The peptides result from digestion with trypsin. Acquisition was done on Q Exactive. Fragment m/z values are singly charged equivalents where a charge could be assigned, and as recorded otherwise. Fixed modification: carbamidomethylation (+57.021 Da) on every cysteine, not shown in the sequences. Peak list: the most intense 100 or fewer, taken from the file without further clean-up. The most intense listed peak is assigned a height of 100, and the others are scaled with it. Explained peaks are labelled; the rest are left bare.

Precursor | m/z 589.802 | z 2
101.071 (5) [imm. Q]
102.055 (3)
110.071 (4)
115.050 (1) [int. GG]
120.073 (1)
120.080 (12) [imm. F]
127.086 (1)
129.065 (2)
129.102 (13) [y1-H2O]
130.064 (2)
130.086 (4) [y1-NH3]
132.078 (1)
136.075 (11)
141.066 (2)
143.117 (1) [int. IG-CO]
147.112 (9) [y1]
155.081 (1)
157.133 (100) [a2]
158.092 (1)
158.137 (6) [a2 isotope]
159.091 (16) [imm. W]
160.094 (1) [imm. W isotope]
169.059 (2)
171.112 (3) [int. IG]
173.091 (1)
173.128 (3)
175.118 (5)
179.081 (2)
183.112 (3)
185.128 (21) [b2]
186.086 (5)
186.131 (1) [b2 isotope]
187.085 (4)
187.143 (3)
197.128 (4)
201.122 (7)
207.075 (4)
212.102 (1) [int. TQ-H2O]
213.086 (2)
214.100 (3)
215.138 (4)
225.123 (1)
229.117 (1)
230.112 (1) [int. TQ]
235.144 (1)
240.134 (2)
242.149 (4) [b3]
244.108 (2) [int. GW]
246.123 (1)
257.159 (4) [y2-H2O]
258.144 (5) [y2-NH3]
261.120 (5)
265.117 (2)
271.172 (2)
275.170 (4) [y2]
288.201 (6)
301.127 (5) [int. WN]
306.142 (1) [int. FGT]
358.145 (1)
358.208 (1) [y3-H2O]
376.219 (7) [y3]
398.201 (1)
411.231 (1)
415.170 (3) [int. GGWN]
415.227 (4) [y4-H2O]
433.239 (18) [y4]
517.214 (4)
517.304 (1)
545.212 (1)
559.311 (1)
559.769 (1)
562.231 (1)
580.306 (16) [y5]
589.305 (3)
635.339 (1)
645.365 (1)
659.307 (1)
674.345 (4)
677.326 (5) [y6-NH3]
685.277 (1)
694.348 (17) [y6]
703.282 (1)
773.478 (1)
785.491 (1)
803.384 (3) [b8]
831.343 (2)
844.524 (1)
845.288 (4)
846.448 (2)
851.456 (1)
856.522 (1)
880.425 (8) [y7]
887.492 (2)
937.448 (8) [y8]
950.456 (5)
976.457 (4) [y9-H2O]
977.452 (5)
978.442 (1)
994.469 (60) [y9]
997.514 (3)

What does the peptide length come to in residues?
11 residues in total.

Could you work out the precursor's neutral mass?
The value is 1177.589 Da, the product of (m/z − 1.00728) and 2.

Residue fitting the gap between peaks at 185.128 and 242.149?
Spacing 57.021 -> glycine (G), residue mass 57.021.

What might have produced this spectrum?
AIGGWNFGTQK
Estimated probability: 99%
Alternative assignments: n/a

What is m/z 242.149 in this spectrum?
The peak at m/z 242.149 comes from b3, that is, the first 3 residues (AIG), charge 1+.

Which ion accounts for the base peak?
mz=157.133; ion=a2; description=the first 2 residues (AI), charge 1+, minus CO

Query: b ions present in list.
b2, b3 and b8.